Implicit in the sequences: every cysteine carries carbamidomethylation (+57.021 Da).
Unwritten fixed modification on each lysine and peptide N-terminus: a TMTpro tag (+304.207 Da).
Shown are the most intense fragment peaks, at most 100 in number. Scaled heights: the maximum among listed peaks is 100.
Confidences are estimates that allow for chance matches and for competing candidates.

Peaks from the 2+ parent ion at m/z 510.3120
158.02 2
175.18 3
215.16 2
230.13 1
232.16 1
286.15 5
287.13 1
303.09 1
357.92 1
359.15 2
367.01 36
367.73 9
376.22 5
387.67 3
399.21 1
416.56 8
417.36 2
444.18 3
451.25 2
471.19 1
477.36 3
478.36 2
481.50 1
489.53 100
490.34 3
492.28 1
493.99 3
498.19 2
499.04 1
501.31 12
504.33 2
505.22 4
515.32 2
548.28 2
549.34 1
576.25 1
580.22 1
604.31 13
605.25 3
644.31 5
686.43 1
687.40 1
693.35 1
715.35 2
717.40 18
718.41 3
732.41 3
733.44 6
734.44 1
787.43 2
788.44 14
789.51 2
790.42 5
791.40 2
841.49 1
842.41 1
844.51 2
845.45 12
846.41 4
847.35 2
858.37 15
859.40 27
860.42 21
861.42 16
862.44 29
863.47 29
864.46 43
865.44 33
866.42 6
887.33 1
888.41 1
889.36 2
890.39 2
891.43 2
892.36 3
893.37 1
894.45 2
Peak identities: 158.02 is y1-NH3+, 175.18 is y1+, 215.16 is y2-NH3+, 286.15 is y3-NH3+, 376.22 is b1+, 477.36 is a2+, 498.19 is y5-NH3+, 501.31 is precursor-H2O++, 505.22 is b2+, 515.32 is y5+, 604.31 is b3+, 605.25 is b3+ M+1, 644.31 is y6+, 717.40 is b4+, 718.41 is b4+ M+1, 788.44 is b5+, 789.51 is b5+ M+1, 845.45 is b6+, 846.41 is b6+ M+1
Putative peptide: AEVIAGR
Reliability: firm
Modifications: only the fixed ones
Molecular formula: C38[13C]7H79N11[15N]2O13
Monoisotopic mass: 1018.6096 Da
Explained intensity: 20%
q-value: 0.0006
Protein: Phytanoyl-CoA hydroxylase-interacting protein-like (PHYHIPL, Q96FC7)
Position in protein: 173-179
Organism: Homo sapiens
Measured neutral mass: 1018.609 Da
Stretches of unproven order: none

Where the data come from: Species sampled: Homo sapiens. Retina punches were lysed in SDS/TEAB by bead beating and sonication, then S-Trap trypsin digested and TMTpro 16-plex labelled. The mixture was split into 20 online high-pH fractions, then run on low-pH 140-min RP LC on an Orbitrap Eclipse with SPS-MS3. The sample: material: retina (macular punch inferior to fovea); mixed in multiplex: post-mortem interval 12 h and 18 h, 7 donors; fraction: high pH fraction 20% acetonitrile. Digestion was done with trypsin. The peptide ions were fragmented by CID; the mass spectrometer was Orbitrap Eclipse. Low-resolution MS/MS; allow 0.5 m/z on fragment masses.